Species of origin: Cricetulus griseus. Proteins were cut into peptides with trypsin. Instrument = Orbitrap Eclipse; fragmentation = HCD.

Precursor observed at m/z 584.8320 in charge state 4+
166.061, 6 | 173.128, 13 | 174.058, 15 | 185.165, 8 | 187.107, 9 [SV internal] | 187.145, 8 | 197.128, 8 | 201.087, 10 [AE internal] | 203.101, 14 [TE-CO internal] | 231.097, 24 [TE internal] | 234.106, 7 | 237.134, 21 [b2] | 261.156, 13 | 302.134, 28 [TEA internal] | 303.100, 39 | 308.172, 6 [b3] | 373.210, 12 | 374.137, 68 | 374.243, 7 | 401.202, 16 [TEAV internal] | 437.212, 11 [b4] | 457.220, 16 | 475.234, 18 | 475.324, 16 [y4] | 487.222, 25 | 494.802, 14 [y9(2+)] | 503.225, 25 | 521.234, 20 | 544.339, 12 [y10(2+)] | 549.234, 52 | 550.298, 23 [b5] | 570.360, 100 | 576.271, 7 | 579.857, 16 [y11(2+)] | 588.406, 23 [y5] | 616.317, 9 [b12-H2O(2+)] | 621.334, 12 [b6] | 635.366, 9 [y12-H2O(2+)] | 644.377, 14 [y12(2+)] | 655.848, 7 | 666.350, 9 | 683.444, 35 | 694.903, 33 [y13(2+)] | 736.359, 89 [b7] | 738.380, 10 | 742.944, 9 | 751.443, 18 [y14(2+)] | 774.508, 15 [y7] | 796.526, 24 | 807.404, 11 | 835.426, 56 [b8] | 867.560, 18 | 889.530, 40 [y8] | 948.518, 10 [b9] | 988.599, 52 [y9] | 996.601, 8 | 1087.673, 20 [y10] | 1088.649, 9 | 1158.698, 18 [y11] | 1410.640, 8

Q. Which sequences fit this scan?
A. VHAELADVLTEAVVDSVLSIKK (near certain, 99%)

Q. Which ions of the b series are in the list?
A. b2, b3, b4, b5, b6, b7, b8 and b9.

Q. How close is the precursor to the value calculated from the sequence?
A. We calculate m/z 584.8322, so the error is -0.4 ppm.